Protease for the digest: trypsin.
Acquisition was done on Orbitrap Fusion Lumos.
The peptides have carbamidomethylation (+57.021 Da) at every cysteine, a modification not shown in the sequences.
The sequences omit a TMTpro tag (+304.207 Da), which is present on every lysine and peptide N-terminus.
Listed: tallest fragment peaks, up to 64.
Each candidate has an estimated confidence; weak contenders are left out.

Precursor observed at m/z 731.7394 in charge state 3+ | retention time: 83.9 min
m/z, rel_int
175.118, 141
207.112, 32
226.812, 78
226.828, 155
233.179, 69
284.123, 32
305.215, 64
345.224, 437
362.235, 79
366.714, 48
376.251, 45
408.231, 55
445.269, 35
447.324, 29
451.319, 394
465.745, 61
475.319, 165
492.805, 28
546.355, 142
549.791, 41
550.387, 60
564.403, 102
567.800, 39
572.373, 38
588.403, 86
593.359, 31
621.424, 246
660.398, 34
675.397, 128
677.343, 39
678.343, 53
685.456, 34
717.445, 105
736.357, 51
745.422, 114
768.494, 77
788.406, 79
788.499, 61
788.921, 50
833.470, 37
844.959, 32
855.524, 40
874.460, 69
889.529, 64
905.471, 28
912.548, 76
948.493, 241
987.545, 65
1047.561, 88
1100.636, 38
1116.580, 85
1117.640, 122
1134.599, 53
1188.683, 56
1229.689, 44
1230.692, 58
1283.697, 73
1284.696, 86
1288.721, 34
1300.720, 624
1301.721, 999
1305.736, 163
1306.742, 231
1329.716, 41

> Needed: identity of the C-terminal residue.
Lysine (K).

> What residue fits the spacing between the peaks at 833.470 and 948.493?
The observed gap, 115.023, agrees with the residue mass of aspartate (D), 115.027.

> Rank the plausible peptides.
* GLAQ[+0.9840]GTDVSFGSFGLK, secure

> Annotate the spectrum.
whole tag 305.215 | b1 362.235 | a2 447.324 | y1 451.319 | b2 475.319 | b3 546.355 | y2 564.403 | y3 621.424 | b4 675.397 | y4 768.494 | b6 833.470 | y5 855.524 | y6 912.548 | b7 948.493 | b8 1047.561 | b9-H2O 1116.580 | b9 1134.599

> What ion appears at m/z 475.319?
You are looking at b2 at m/z 475.319, which corresponds to the first 2 residues (GL), charge 1+.